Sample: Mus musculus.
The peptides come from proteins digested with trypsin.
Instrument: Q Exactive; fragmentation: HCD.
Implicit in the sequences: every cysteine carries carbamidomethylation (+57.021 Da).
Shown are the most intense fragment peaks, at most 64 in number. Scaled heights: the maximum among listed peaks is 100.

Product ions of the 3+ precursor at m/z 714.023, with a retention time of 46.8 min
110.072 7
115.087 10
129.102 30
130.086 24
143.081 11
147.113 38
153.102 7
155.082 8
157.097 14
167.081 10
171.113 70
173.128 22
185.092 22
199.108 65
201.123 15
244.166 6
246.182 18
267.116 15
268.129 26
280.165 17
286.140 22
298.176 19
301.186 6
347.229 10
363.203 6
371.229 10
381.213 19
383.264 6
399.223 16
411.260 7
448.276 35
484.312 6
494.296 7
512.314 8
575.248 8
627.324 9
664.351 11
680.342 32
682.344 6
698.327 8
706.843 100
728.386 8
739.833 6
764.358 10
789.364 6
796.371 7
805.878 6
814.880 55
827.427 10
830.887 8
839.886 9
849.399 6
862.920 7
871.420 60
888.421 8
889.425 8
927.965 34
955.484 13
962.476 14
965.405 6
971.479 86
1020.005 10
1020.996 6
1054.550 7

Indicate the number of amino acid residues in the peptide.
It contains 18 residues.

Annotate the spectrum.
{"imm(H)": 110.072, "y1-H2O": 129.102, "y1-NH3": 130.086, "y1": 147.113, "internal-PS-CO": 157.097, "internal-PS-H2O": 167.081, "a2": 171.113, "internal-SL-CO": 173.128, "internal-PS": 185.092, "b2": 199.108, "internal-SL": 201.123, "y2": 246.182, "b3-H2O": 268.129, "internal-PSL-H2O": 280.165, "b3": 286.140, "internal-PSL": 298.176, "y3": 347.229, "a4": 371.229, "b4-H2O": 381.213, "b4": 399.223, "internal-PSLI": 411.260, "y4": 448.276, "b5-H2O": 494.296, "y6": 664.351, "y17+++": 680.342, "y11-NH3++": 698.327, "y11++": 706.843, "b7": 728.386, "y12++": 764.358, "y13-H2O++": 805.878, "y13++": 814.880, "y14++": 871.420, "b15-H2O++": 888.421, "y15++": 927.965, "y16-H2O++": 962.476, "y16++": 971.479, "y17++": 1020.005}

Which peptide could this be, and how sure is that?
TPSLITDYREYHTDTTVK
Confidence in the match: 0.99